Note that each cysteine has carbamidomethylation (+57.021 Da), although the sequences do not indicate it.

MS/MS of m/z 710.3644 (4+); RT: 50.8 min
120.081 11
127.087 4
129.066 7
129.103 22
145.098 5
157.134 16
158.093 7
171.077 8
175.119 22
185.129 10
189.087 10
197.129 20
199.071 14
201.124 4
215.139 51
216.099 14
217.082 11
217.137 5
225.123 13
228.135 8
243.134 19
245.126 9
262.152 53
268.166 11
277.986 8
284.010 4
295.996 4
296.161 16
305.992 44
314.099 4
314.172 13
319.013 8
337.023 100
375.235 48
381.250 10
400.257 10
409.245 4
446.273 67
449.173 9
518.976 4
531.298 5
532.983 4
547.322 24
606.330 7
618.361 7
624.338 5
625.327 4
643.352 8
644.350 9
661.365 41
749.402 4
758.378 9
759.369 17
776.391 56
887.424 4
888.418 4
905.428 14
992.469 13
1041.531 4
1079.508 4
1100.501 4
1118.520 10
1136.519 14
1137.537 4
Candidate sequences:
1. ELALNTAQFAKSLAMLGSSEDNTALSR (near certain, 99%)
Formula: C120H200N34O43S
Error: +2.0 ppm
Explained intensity: 67%
Protein: Sorting nexin-1 (SNX1, Q13596)
Precursor neutral mass: 2837.428 Da
Stretches of unproven order: E1-L2, L4-L16
Annotation:
ion	m/z
immonium F	120.081
int. LA-CO	157.134
y1-NH3	158.093
y1	175.119
int. LA	185.129
int. SE-CO	189.087
int. SE-H2O	199.071
int. SL	201.124
a2	215.139
int. NT	216.099
int. SE	217.082
b2-H2O	225.123
int. LN	228.135
b2	243.134
y2-NH3	245.126
y2	262.152
b3-H2O	296.161
b3	314.172
y3	375.235
int. AKSL	400.257
b4-H2O	409.245
y4	446.273
y5	547.322
b6-H2O	624.338
b6-NH3	625.327
y6-H2O	643.352
y6	661.365
y7-H2O	758.378
y7-NH3	759.369
y7	776.391
y8-H2O	887.424
y8	905.428
y9	992.469
b10-H2O	1041.531
y10	1079.508
y11-H2O	1118.520
y11	1136.519

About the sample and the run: Species: Homo sapiens. The protein sample was treated with trypsin for digestion. The technique used to fragment the peptides was HCD.